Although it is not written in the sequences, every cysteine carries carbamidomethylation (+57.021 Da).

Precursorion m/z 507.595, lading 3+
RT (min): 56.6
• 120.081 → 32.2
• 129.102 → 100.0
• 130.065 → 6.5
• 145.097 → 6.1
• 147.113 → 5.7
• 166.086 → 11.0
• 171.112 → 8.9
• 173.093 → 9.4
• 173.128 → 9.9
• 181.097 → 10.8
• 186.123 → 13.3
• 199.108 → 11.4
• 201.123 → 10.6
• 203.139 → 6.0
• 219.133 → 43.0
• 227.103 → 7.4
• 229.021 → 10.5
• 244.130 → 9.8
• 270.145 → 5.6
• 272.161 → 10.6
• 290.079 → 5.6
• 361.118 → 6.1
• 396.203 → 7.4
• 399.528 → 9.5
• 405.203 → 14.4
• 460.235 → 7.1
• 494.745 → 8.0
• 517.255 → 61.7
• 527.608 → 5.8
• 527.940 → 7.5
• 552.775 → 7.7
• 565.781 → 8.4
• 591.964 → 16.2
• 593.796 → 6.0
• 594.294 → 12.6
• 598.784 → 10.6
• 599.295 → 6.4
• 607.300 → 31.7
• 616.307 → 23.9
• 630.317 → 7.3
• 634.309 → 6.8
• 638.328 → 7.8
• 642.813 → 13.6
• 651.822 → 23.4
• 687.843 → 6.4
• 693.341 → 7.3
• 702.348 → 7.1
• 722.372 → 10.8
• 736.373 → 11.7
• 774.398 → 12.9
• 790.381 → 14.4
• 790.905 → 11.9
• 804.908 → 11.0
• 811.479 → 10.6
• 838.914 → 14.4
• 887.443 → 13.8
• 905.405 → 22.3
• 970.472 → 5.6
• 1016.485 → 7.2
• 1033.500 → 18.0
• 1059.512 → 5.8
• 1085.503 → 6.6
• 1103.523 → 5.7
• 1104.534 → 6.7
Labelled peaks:
Imm-F 120.08
internal TA-CO 145.10
internal GL 171.11
internal TA 173.09
b_4-NH3²⁺ 199.11
y_2-H2O 201.12
y_2 219.13
b_2-NH3 227.10
b_2 244.13
internal PTA 270.15
y_3-H2O 272.16
b_8²⁺ 460.24
b_9²⁺ 517.26
b_10²⁺ 565.78
b_11-H2O²⁺ 607.30
b_11²⁺ 616.31
y_12-H2O²⁺ 630.32
b_12-H2O²⁺ 642.81
b_12²⁺ 651.82
b_13-H2O²⁺ 693.34
b_13²⁺ 702.35
b_9-NH3 1016.49
b_9 1033.50
Ranking:
* KN[Deamidated]GLSRDFNPTATV	98%
Chemical formula: C65H105N19O23
Theoretical neutral mass: 1519.7631 Da
Bond coverage: 7 of 13
Protein: Hexokinase-1 (HK1, P19367)
Location: 48-61
Taxon: Homo sapiens
Observed mass: 1519.763 Da
Stretches of unproven order: K1-N2, G3-F8

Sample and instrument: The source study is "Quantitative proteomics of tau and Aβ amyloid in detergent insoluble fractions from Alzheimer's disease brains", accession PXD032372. The sample was prepared from Homo sapiens. Sample details: material: frontal cortex; clinical group: Alzheimer's disease. The peptides result from digestion with Lys-N. MS2 spectra: HCD, acquired on Orbitrap Eclipse.